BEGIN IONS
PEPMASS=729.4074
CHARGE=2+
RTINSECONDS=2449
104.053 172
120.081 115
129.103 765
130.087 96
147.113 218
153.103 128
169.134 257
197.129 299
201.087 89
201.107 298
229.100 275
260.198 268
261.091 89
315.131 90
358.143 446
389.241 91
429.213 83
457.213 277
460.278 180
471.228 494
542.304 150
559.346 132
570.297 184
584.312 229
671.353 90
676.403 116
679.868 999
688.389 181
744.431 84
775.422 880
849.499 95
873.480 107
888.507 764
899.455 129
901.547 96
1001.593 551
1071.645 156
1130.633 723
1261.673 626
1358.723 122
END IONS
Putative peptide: VPMELISEVAELK
Posterior probability: 0.90
Modified residues: none
Monoisotopic mass: 1456.7847 Da
Intensity explained: 90%
From protein: Pyridoxal 5'-phosphate synthase subunit PdxS (pdxS, Q6M115)
Residues: 196-208
Protein's organism: Methanococcus maripaludis
Residues the ladder does not order: none
Marked peaks:
m/z 104.05: Imm-M
m/z 129.10: y1-H2O
m/z 130.09: y1-NH3
m/z 147.11: y1
m/z 169.13: a2
m/z 197.13: b2
m/z 201.09: int. AE
m/z 201.11: int. PM-CO
m/z 229.10: int. PM
m/z 260.20: y2
m/z 261.09: int. ME
m/z 358.14: int. PME
m/z 389.24: y3
m/z 457.21: b4
m/z 460.28: y4
m/z 471.23: int. PMEL
m/z 542.30: a5
m/z 559.35: y5
m/z 570.30: b5
m/z 584.31: int. PMELI
m/z 679.87: y12^2
m/z 688.39: y6
m/z 775.42: y7
m/z 888.51: y8
m/z 899.46: b8
m/z 1001.59: y9
m/z 1130.63: y10
m/z 1261.67: y11
m/z 1358.72: y12

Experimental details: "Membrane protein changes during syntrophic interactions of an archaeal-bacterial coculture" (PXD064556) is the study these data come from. Organisms in this study: Nitratidesulfovibrio vulgaris str. Hildenborough and Methanococcus maripaludis S2. The sample: treatment: monoculture; material: whole cells; medium: CCMA medium, anaerobic, 37 °C; time: stationary phase. Proteolysis: trypsin. These are HCD spectra acquired on Orbitrap Exploris 480.